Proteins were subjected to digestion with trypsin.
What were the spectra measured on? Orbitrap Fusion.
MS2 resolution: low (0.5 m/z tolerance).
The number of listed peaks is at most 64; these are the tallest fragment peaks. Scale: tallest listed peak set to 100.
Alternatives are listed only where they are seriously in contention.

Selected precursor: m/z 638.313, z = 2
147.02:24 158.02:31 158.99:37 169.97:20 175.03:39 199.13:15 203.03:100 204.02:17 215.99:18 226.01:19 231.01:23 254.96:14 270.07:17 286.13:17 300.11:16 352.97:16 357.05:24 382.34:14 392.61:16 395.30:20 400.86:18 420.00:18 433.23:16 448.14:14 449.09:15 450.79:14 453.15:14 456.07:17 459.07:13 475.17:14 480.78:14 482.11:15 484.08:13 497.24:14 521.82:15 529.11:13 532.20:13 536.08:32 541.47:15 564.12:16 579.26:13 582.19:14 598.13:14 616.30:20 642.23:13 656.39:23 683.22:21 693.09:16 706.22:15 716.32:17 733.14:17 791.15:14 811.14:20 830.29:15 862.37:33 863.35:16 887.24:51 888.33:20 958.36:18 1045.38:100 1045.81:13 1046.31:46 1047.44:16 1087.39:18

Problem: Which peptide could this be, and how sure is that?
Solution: MVSAGFFVFDR
Certainty: 0.99

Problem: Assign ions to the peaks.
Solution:
158.02,y1-NH3+
175.03,y1+
203.03,a2+
231.01,b2+
300.11,b3-H2O+
536.08,y4+
683.22,y5+
830.29,y6+
887.24,y7+
888.33,y7+ iso1
958.36,y8+
1045.38,y9+

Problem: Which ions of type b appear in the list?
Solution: b2.

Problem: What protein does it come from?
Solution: Glucose-1-phosphate cytidylyltransferase (Tery_2260, Q112T6), residues 185 to 195.